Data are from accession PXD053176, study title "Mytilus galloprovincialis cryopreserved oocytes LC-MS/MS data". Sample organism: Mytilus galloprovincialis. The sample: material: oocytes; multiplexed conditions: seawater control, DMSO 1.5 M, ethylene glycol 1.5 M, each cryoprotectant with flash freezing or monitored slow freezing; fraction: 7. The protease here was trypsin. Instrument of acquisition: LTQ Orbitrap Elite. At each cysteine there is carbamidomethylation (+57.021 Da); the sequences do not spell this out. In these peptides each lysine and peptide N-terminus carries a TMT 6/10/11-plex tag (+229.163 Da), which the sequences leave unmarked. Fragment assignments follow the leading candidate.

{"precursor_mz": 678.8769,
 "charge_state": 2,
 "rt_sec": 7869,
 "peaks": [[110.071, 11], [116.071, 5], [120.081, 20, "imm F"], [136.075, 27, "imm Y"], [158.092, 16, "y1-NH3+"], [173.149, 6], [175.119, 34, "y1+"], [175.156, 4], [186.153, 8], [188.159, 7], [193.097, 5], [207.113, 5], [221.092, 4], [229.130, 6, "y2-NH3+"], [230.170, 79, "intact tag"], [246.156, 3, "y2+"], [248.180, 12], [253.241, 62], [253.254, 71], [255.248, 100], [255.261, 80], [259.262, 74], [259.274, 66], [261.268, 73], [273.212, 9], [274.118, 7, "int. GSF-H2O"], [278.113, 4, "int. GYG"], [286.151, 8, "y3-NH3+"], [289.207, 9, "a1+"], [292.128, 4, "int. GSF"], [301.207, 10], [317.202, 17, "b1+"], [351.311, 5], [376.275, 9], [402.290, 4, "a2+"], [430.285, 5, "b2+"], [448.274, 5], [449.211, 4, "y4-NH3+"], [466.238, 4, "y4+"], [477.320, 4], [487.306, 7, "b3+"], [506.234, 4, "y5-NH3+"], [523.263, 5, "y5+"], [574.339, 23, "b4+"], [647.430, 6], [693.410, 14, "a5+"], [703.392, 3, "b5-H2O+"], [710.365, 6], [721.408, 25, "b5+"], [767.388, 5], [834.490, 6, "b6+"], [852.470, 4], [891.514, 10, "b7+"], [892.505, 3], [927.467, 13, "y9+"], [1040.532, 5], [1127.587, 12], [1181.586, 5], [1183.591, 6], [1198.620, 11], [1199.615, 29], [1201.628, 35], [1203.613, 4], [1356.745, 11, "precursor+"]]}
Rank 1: SLGSFLGYGAR
Chance of being right: 99%
PTMs: only the fixed ones
Molecular formula: C59[13C]4H98N15[15N]O17
Monoisotopic mass: 1355.7400 Da
Precursor mass error: -0.6 ppm
Intensity explained: 33%
Bonds covered: 9 of 10
Protein match: Leucine-rich PPR motif-containing protein, mitochondrial (MGAL_10B060224, A0A8B6CJW3)
Precursor neutral mass: 1355.739 Da
Order not shown by the fragments: Y8-G9